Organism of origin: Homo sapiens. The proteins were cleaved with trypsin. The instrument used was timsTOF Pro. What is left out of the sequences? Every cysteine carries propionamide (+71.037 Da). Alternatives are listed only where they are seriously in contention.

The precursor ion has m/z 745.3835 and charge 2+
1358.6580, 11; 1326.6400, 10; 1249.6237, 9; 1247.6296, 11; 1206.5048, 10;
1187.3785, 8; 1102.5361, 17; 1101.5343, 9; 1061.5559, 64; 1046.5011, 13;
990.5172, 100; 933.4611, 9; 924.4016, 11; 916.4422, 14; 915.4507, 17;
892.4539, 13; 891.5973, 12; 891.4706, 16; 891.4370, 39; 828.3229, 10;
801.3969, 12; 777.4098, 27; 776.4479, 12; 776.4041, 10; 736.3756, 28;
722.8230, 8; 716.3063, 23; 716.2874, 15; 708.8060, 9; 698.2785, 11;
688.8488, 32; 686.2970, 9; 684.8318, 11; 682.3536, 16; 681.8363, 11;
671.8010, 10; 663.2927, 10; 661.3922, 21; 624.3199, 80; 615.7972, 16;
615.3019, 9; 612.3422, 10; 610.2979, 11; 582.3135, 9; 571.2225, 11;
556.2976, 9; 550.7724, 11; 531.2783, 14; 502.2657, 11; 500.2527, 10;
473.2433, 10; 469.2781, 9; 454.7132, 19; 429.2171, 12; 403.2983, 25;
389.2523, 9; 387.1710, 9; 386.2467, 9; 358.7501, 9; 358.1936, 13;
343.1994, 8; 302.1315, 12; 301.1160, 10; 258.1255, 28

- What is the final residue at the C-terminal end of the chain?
  Lysine, i.e. K.

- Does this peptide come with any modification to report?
  Modifications to report: none.

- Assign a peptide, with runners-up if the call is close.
  LEWAVDDEEKKK
Posterior probability: 99%

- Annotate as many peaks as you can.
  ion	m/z
y3	403.30
y5	661.39
y6	776.40
y7	891.44
y8	990.52
y9	1061.56
y9 2+	531.28
y10	1247.63
y10 2+	624.32
y11 2+	688.85
b3	429.22
b4	500.25
y10-H2O 2+	615.30
y10-NH3 2+	615.80
y11-H2O	1358.66
b11-NH3	1326.64
p-H2O 2+	736.38
WA internal	258.13
EWA internal	387.17

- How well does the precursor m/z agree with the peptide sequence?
  Expected m/z 745.3803; deviation +4.3 ppm.